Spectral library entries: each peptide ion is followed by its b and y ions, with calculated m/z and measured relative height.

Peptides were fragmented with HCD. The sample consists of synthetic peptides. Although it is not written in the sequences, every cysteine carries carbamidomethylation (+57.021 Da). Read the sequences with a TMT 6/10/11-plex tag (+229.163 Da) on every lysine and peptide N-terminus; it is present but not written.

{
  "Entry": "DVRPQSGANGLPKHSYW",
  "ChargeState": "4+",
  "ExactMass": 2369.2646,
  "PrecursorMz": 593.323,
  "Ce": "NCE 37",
  "mass": [205.097,345.197,368.160,485.269,520.788,523.785,577.809,593.681,606.320,639.367,662.862,668.378,1046.562],
  "intensity": [3,5,1,1,5,3,5,100,32,5,10,2,2],
  "assignment": ["y1","b1","y2","b7^2","b8^2","y6^2","b9^2","b13^3","b10^2","b14^3","b11^2","b15^3","y6"]
}

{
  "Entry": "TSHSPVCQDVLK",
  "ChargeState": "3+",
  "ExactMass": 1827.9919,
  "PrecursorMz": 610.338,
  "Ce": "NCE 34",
  "mass": [278.158,321.674,331.218,370.200,376.276,416.260,418.250,419.735,489.360,496.276,499.750,545.810,555.309,563.779,588.428,594.336,621.293,637.852,642.341,670.827,703.455,831.514,838.462,991.544,1090.613],
  "intensity": [15,39,7,24,83,12,10,44,100,5,23,7,39,10,38,16,69,7,75,9,53,26,25,26,4],
  "assignment": ["b3^2","b4^2","b1","b5^2","y1","y5^2","b2","b6^2","y2","y6^2","b7^2","y7^2","b3","b8^2","y3","y8^2","b9^2","y9^2","b4","b10^2","y4","y5","b6","y6","y7"]
}

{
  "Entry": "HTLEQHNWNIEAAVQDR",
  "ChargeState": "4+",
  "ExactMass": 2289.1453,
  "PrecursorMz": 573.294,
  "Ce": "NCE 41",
  "mass": [175.119,184.118,234.642,259.140,290.146,291.184,325.845,355.705,363.859,367.229,418.204,419.735,425.886,463.900,468.277,488.264,501.595,517.273,545.286,581.361,588.310,608.299,638.325,659.347,695.347,710.403,751.889,788.390,816.410,838.462,901.474,975.521,1015.517,1089.564],
  "intensity": [73,4,6,3,13,3,2,7,9,27,50,13,4,5,27,42,1,48,100,15,51,14,23,86,45,40,7,34,3,60,4,9,1,3],
  "assignment": ["y1","b1^2","b2^2","y4^2","y2","b3^2","b6^3","b4^2","b7^3","b1","y3","b5^2","b8^3","b9^3","b2","b6^2","b10^3","y4","b7^2","b3","y5","y15^3","b8^2","y6","b9^2","b4","b10^2","y7","b11^2","b5","y8","b6","y9","b7"]
}

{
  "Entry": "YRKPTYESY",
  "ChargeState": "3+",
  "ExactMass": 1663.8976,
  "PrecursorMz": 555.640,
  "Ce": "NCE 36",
  "mass": [182.081,269.113,275.171,393.234,453.800,549.335,552.850,634.382,636.843,698.903,742.419,759.320,1116.578],
  "intensity": [100,62,9,9,22,15,17,16,14,76,26,9,7],
  "assignment": ["y1","y2","b2^2","b1","b3^2","b2","b5^2","b6^2","y8^2","b7^2","b8^2","y6","y7"]
}

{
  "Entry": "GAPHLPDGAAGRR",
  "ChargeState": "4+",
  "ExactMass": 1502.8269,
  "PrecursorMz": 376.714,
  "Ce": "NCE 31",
  "mass": [175.119,265.662,267.144,287.192,294.172,296.674,350.525,351.686,353.216,358.229,388.242,400.212,455.282,456.754,459.279,525.284,587.337,592.340,702.364,705.424],
  "intensity": [28,2,7,3,85,52,2,12,3,82,3,100,46,22,2,3,7,26,5,2],
  "assignment": ["y1","y5^2","y8^3","b1","y6^2","b4^2","y10^3","y7^2","b5^2","b2","y3","y8^2","b3","y9^2","y4","y10^2","y6","b4","y7","b5"]
}

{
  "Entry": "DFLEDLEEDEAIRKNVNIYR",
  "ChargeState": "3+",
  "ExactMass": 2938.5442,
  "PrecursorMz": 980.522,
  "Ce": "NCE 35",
  "mass": [175.119,338.182,345.197,492.266,565.309,568.343,605.350,664.378,734.392,738.454,778.421,802.975,849.419,860.489,925.010,962.503,989.531,1046.073,1091.546,1103.587,1135.678,1138.594,1168.108,1220.588,1224.650,1245.150,1298.184,1301.692,1335.615,1383.224],
  "intensity": [83,5,68,27,6,4,17,6,16,32,8,100,59,21,15,19,6,57,11,13,9,6,14,7,7,5,22,5,20,17],
  "assignment": ["y1","y2","b1","b2","y4","y7^2","b3","y5","b4","y10^2","y6","y11^2","b5","y12^2","y13^2","b6","y14^2","y15^2","b7","y16^2","y7","b15^2","y17^2","b8","y18^2","b17^2","y19^2","b18^2","b9","b19^2"]
}

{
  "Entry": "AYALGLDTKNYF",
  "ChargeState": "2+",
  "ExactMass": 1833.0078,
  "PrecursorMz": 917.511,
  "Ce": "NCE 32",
  "mass": [301.207,464.271,535.308,648.392,696.419,705.413,753.440,800.450,818.497,834.972,901.498,933.524,1016.525,1034.572,1129.609,1186.631,1299.715,1370.752,1533.815],
  "intensity": [61,60,81,66,33,41,59,15,20,53,100,90,30,7,12,65,33,27,24],
  "assignment": ["b1","b2","b3","b4","b9^2","b5","b10^2","y4","b6","b11^2","y5","b7","y6","b8","y7","y8","y9","y10","y11"]
}

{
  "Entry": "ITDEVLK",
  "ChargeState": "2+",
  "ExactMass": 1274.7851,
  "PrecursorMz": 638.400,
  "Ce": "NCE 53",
  "mass": [343.254,376.276,444.302,489.360,559.329,588.428,688.371,717.471,787.440],
  "intensity": [51,47,14,18,100,5,38,2,5],
  "assignment": ["b1","y1","b2","y2","b3","y3","b4","y4","b5"]
}

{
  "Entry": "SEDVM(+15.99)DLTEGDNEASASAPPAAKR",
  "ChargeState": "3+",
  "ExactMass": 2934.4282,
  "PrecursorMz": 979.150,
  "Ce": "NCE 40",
  "mass": [175.119,317.202,386.256,434.782,446.245,470.301,513.817,532.377,549.335,561.272,592.851,603.414,628.370,660.340,674.451,692.891,749.912,771.504,807.376,835.937,868.557,900.458,922.403,939.594,950.982,1007.524,1026.626,1035.487,1097.663,1136.534,1184.695,1255.732,1265.577,1384.775,1437.625,1498.818,1670.866],
  "intensity": [18,10,8,48,18,8,6,5,5,94,8,4,10,51,4,5,12,24,12,4,100,4,44,23,2,5,36,20,22,9,37,24,5,5,2,2,3],
  "assignment": ["y1","b1","y5^2","y6^2","b2","y7^2","y8^2","y2","y9^2","b3","y10^2","y3","y11^2","b4","y4","y12^2","y13^2","y5","b5","y15^2","y6","y16^2","b6","y7","y17^2","y18^2","y8","b7","y9","b8","y10","y11","b9","y12","b11","y13","y15"]
}

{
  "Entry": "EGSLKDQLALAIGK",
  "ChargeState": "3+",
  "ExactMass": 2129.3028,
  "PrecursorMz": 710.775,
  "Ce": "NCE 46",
  "mass": [359.213,376.276,416.234,433.297,487.308,503.266,544.821,546.381,608.851,616.350,617.418,665.393,700.911,730.502,757.453,792.972,801.540,886.556,914.624,973.608,1088.635,1216.694,1329.778,1400.815],
  "intensity": [20,22,10,64,6,27,100,29,56,13,30,40,40,12,11,4,13,2,2,2,9,6,3,3],
  "assignment": ["b1","y1","b2","y2","b5^2","b3","b6^2","y3","b7^2","b4","y4","b8^2","b9^2","y5","b10^2","b11^2","y6","y13^2","y7","b5","b6","b7","b8","b9"]
}

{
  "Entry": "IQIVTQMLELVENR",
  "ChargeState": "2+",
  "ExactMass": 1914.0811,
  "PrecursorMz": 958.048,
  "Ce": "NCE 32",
  "mass": [175.119,289.162,343.254,418.204,471.313,517.273,584.397,630.357,683.465,759.400,784.513,872.484,912.572,1003.524,1043.612,1131.583,1156.696,1232.630,1285.739,1331.699,1398.823,1444.783,1497.891,1572.841,1626.934,1740.977],
  "intensity": [36,60,96,17,100,13,72,36,66,14,21,19,30,21,27,18,17,66,37,63,15,35,10,63,12,6],
  "assignment": ["y1","y2","b1","y3","b2","y4","b3","y5","b4","y6","b5","y7","b6","y8","b7","y9","b8","y10","b9","y11","b10","y12","b11","y13","b12","b13"]
}

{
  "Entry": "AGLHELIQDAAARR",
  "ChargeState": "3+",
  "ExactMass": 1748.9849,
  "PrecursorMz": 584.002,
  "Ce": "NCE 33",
  "mass": [175.119,272.669,301.207,304.690,330.183,369.211,394.212,402.257,425.753,450.754,471.313,473.294,482.295,507.296,544.331,546.324,571.817,603.838,608.372,639.356,640.347,659.358,737.414,787.417,788.444,850.498,900.501,963.582,1013.585,1206.668],
  "intensity": [31,73,2,27,2,100,6,3,62,3,16,3,14,16,12,6,5,12,10,6,2,9,14,12,26,7,5,5,5,12],
  "assignment": ["y1","y5^2","b1","b4^2","y6^2","b5^2","y7^2","y3","b6^2","y8^2","b3","y4","b7^2","y9^2","y5","b8^2","y10^2","b9^2","b4","b10^2","y11^2","y6","b5","y7","b13^2","b6","y8","b7","y9","b9"]
}

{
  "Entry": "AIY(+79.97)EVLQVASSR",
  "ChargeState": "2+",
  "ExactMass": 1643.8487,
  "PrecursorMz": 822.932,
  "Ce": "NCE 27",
  "mass": [175.119,262.151,301.207,349.183,414.291,420.220,519.289,647.347,657.321,760.431,786.364,859.500,885.432,998.516,1126.575,1225.643,1231.572,1344.656],
  "intensity": [25,15,100,33,41,59,36,43,10,25,20,25,32,30,26,33,23,41],
  "assignment": ["y1","y2","b1","y3","b2","y4","y5","y6","b3","y7","b4","y8","b5","b6","b7","b8","y10","y11"]
}

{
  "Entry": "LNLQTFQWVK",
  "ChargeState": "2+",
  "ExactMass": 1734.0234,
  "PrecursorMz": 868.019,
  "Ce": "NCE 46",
  "mass": [343.254,376.276,457.297,475.344,570.381,661.423,698.440,789.482,799.488,936.550,946.556,1037.598,1074.615],
  "intensity": [62,58,100,27,35,13,41,2,17,2,7,1,5],
  "assignment": ["b1","y1","b2","y2","b3","y3","b4","y4","b5","y5","b6","y6","b7"]
}